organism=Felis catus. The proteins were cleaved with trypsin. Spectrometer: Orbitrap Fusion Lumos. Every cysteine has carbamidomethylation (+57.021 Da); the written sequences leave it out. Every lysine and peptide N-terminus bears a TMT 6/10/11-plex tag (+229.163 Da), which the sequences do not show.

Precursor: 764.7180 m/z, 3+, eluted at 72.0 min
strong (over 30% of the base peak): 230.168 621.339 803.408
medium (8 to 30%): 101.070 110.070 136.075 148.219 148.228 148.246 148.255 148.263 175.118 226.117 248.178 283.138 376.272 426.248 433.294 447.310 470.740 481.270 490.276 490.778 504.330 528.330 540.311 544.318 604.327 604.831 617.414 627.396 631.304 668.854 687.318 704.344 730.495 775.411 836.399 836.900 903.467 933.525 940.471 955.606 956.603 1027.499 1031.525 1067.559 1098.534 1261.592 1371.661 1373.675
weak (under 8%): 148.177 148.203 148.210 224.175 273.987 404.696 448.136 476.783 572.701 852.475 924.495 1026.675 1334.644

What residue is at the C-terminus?
R (arginine).

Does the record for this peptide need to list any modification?
Modifications to report: none.

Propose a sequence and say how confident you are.
- LYDPGQQYASHVCQLQR - 99%

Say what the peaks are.
621.339: b3 | 230.168: cleaved tag | 803.408: y6 | 1027.499: y8 | 704.344: y5 | 903.467: b6 | 110.070: imm H | 775.411: b5 | 940.471: y7 | 836.900: y14 2+ isotope | 136.075: imm Y | 1031.525: b7 | 1098.534: y9 | 101.070: imm Q | 1261.592: y10 | 283.138: internal-PGQ | 1371.661: y11-H2O | 470.740: y7 2+ | 836.399: y14 2+ | 687.318: y5-NH3 | 175.118: y1 | 544.318: y4 | 631.304: y10 2+ | 1334.644: b10-H2O
Further peaks fit a co-eluting peptide: AQVVHSQVEEPQLLGAK, 3+, precursor 764.44. Ions: 376.272: y1 | 447.310: y2 | 504.330: y3 | 528.330: b3 | 617.414: y4 | 627.396: b4 | 730.495: y5 | 955.606: y7